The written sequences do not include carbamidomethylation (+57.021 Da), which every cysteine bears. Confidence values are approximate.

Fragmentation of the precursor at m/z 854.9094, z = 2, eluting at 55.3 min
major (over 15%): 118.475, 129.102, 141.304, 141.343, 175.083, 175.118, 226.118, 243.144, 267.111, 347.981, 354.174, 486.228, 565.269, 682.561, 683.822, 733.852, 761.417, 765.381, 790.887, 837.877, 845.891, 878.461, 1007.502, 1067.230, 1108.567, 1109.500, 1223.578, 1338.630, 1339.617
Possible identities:
- GANKDDTELTVENFR (confidence 99%)
Error: -1.3 ppm
Share of listed intensity explained: 56%
Cleavages seen: 10 of 14
Neutral mass: 1707.804 Da
Marked peaks: y1 175.118 | internal-NK 243.144 | b4-NH3 354.174 | b5 486.228 | y4 565.269 | y12++ 733.852 | y6 765.381 | y13++ 790.887 | p-H2O++ 845.891 | y7 878.461 | y8 1007.502 | y9 1108.567 | y10 1223.578 | y11 1338.630

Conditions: Source organism: Marchantia polymorpha. Sample conditions: run type: fraction series; material: thallus with rhizoids; pooled conditions: Tak-1, Tak-2, Mpfer-1, Mpmri-1; extract: strong cation exchange fractionation; fraction: SCX fraction 7. Peptides were generated by digestion with trypsin. MS instrument: Q Exactive Plus | fragmentation: HCD.